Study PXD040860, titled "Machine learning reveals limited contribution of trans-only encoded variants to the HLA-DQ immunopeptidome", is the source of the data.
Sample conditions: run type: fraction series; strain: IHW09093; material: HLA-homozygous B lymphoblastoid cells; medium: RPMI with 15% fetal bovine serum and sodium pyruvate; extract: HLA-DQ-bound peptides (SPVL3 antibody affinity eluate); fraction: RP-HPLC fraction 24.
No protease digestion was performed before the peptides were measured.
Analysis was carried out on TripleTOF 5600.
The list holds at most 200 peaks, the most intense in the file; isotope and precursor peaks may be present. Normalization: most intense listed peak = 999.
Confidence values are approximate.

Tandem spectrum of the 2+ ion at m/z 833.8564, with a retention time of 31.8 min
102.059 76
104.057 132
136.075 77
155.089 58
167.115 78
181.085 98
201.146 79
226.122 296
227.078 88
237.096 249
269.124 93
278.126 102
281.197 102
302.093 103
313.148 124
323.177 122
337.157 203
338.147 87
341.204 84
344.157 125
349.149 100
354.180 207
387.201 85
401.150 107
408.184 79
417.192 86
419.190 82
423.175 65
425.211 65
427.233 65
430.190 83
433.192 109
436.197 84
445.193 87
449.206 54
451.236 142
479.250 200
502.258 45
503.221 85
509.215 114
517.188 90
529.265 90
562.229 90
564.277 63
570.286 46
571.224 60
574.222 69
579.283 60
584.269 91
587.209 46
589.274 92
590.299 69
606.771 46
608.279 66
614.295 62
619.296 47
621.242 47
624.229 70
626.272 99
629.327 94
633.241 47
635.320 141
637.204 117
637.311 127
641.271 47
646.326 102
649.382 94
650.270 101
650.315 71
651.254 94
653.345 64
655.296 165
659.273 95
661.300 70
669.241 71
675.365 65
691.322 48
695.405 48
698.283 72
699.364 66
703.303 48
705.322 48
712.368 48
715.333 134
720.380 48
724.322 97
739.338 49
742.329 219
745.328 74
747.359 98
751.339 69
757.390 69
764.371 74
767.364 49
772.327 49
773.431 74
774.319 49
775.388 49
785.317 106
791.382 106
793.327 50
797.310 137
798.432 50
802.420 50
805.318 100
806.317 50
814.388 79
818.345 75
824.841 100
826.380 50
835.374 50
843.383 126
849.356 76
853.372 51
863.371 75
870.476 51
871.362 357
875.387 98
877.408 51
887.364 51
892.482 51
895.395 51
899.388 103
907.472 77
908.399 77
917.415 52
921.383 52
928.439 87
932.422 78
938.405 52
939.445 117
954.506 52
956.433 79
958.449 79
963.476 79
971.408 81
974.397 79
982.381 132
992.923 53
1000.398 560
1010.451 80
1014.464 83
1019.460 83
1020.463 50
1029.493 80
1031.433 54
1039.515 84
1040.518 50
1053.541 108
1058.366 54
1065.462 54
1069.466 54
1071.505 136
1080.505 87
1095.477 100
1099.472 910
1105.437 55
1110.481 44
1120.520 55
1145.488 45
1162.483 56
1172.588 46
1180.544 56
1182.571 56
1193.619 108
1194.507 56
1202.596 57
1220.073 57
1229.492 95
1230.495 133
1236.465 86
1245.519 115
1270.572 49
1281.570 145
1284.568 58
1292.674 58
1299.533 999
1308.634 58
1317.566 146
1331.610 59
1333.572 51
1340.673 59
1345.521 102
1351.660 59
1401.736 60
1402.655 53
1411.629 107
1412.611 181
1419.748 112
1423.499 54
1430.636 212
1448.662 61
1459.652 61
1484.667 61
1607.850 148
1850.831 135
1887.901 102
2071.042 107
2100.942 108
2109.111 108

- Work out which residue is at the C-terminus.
  Residue: serine (S).

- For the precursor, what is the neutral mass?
  Taking the proton mass 1.00728 off the m/z and then multiplying by 2 gives 1665.698 Da.

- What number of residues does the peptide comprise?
  It has 15 residues.

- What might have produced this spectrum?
  HLGDMTSEEVMSLMS
Match confidence: very strong, 99%

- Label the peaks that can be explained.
  y_4-H2O (419.190) | SEEV internal (445.193) | b_12-H2O++ (650.270) | b_6 (655.296) | b_12++ (659.273) | b_7-H2O (724.322) | b_7 (742.329) | b_14-H2O++ (772.327) | precursor-H2O++ (824.841) | b_8 (871.362) | b_9-H2O (982.381) | b_9 (1000.398) | y_10-H2O (1095.477) | b_10 (1099.472) | b_11 (1230.495) | b_12-H2O (1299.533) | b_12 (1317.566) | b_13-H2O (1412.611) | b_13 (1430.636)

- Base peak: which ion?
  mz=1299.533; ion=b_12-H2O; description=the first 12 residues (HLGDMTSEEVMS), charge 1+ after loss of water